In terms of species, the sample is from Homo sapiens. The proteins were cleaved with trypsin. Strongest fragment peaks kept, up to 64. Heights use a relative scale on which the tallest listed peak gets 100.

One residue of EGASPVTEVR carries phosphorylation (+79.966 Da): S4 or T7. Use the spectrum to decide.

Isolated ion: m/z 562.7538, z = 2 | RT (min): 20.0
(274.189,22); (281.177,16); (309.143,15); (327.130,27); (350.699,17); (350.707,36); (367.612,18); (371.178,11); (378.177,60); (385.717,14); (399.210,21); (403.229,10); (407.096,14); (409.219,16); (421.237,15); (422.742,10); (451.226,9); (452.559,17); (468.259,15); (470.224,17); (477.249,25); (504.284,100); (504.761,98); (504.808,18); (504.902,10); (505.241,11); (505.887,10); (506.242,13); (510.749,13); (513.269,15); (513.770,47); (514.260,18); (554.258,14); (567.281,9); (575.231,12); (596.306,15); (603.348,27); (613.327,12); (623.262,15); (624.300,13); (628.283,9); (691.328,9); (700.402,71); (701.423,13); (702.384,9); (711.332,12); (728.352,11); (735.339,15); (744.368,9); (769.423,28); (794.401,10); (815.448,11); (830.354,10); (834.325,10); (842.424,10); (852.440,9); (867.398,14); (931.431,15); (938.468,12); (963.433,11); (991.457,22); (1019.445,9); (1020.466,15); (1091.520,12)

The modification is assigned to S4: EGAS[+79.9663]PVTEVR. When tested against y6 2+ at 350.707, y4 at 504.284 and y6 at 700.402, the placement at S4 holds and the placement at T7 does not.

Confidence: 99%
Fragment matches: 274.19 = y2; 327.13 = b4-H3PO4; 350.71 = y6 2+; 403.23 = y3; 407.10 = b4-H2O; 504.28 = y4; 513.77 = prec-H3PO4 2+; 603.35 = y5; 624.30 = b7-H3PO4; 700.40 = y6; 769.42 = y7-H3PO4; 867.40 = y7